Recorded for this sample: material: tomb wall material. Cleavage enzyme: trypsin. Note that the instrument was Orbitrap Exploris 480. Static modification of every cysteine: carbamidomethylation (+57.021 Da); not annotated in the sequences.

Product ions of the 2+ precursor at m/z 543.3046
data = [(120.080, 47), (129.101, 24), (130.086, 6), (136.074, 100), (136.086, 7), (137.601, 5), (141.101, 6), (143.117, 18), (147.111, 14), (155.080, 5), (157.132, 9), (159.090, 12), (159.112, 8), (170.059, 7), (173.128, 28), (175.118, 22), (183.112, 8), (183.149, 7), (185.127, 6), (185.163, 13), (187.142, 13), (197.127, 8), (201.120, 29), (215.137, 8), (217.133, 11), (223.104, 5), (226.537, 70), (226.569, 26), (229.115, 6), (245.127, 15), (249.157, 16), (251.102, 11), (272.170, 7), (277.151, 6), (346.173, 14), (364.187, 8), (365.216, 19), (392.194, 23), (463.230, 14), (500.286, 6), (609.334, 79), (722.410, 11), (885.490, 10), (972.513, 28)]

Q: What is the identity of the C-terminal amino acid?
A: Lysine, written K.

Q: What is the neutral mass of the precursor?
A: 1084.595 Da, which is the difference m/z − 1.00728 multiplied by 2.

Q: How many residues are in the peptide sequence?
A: 9 residues.

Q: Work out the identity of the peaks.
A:
147.111 → y1
365.216 → y3
609.334 → y5
722.410 → y6
885.490 → y7
972.513 → y8
201.120 → b2
364.187 → b3
129.101 → y1-H2O
130.086 → y1-NH3
183.112 → b2-H2O
346.173 → b3-H2O
173.128 → a2
217.133 → internal-PF-CO
223.104 → internal-SY-CO
245.127 → internal-PF
249.157 → internal-YL-CO
251.102 → internal-SY
277.151 → internal-YL
392.194 → internal-PFF
463.230 → internal-PFFA
120.080 → F immonium
136.074 → Y immonium

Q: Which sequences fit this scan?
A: LSYLPFFAK
Confidence in the match: secure
Competing matches: none found

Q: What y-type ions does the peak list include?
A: y1, y3, y5, y6, y7 and y8.

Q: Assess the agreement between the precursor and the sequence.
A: Theoretical m/z 543.3051; mass error -1.0 ppm.

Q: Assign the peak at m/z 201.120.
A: The peak at m/z 201.120 belongs to b2, i.e. the first 2 residues (LS), charge 1+.